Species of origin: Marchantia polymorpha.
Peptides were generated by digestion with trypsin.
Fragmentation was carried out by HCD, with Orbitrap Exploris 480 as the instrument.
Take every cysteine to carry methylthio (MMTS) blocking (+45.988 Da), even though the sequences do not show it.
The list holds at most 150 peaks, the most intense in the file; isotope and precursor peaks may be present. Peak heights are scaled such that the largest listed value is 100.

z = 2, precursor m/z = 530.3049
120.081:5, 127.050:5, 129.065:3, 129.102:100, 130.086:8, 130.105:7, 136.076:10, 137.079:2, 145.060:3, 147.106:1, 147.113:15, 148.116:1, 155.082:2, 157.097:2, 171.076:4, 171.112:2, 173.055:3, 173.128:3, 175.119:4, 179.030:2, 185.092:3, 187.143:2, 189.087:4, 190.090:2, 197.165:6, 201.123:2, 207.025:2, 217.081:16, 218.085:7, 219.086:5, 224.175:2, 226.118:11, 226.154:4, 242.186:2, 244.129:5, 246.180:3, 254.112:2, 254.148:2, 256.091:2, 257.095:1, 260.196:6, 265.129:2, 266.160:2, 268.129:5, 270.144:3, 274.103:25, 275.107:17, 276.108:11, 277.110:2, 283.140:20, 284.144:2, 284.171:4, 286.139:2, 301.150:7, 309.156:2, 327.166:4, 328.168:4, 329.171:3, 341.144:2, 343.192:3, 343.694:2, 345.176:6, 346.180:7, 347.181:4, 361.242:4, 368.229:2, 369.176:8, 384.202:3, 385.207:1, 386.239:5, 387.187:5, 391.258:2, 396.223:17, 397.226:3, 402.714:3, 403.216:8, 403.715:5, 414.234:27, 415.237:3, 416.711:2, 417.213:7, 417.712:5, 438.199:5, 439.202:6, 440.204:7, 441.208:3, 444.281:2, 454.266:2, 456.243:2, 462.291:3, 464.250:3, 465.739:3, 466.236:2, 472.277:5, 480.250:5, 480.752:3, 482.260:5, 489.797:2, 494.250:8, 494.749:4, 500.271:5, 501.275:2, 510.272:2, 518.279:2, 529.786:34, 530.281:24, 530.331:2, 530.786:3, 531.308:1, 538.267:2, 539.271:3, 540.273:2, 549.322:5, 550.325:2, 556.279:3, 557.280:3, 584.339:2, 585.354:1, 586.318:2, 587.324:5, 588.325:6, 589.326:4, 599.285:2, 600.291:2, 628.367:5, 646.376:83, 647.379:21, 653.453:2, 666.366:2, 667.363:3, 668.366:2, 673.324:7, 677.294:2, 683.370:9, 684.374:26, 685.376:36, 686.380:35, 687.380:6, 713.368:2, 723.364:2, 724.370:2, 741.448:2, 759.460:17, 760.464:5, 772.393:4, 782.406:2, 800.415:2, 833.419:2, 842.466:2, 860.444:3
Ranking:
1) GDKLPSTTLK, 99%
PTMs: none
Monoisotopic mass: 1058.5972 Da
From protein: thioredoxin-dependent peroxiredoxin (AXG93_4368s2330, A0A176VZF9)
Location: 72-81
Species: Marchantia polymorpha
Order taken from the database: G1-D2
Peak assignments: 129.102 is y1-18, 130.086 is y1-17, 130.105 is y1-18 iso1, 145.060 is a2, 147.113 is y1, 148.116 is y1 iso1, 173.055 is b2, 242.186 is y2-18, 260.196 is y2, 266.160 is y5-18^2, 268.129 is int PST-18, 283.140 is b3-18, 284.144 is b3-18 iso1, 286.139 is int PST, 301.150 is b3, 361.242 is y3, 386.239 is a4, 387.187 is int PSTT, 396.223 is b4-18, 397.226 is b4-18 iso1, 403.216 is int STTL, 414.234 is b4, 415.237 is b4 iso1, 444.281 is y8^2, 454.266 is int DKLP, 462.291 is y4, 500.271 is int PSTTL, 501.275 is int PSTTL iso1, 549.322 is y5, 550.325 is y5 iso1, 628.367 is y6-18, 646.376 is y6, 647.379 is y6 iso1, 741.448 is y7-18, 759.460 is y7, 760.464 is y7 iso1, 782.406 is b8-18, 800.415 is b8